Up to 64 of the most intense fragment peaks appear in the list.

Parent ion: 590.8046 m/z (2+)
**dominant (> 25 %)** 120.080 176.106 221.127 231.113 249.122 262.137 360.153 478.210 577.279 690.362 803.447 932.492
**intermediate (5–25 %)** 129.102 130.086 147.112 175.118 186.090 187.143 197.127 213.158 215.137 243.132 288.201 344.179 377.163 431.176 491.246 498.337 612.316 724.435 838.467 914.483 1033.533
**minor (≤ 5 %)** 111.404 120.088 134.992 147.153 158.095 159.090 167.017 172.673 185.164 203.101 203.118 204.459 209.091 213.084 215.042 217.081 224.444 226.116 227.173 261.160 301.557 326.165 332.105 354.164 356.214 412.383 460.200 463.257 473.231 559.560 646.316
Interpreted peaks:
147.112 y1 +K
262.137 y2 +D
377.163 y3 +D
478.210 y4 +T
577.279 y5 +V
690.362 y6 +I
803.447 y7 +L
932.492 y8 +E
1033.533 y9 +T
249.122 b2 +FT
491.246 b4 +EL
129.102 y1-H2O
130.086 y1-NH3
460.200 y4-H2O
914.483 y8-H2O
231.113 b2-H2O
360.153 b3-H2O
473.231 b4-H2O
221.127 a2
185.164 internal IV-CO
213.158 internal IV
215.137 internal EL-CO
217.081 internal TD
227.173 internal LI
243.132 internal EL
332.105 internal TDD
344.179 internal TEL
356.214 internal ELI
431.176 internal VTDD
120.080 imm(F)
Interpretation: FTELIVTDDK (99%)
Mods: none | Calculated monoisotopic mass: 1179.6023 Da | Precursor mass error: -6.5 ppm | Intensity explained: 74% | Protein match: Transmembrane domain-containing protein TMIGD3 (TMIGD3, P0DMS9) | Position in protein: 167-176 | Species: Homo sapiens | Order taken from the database: none

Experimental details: Taxonomy: Homo sapiens. Fragmentation = HCD.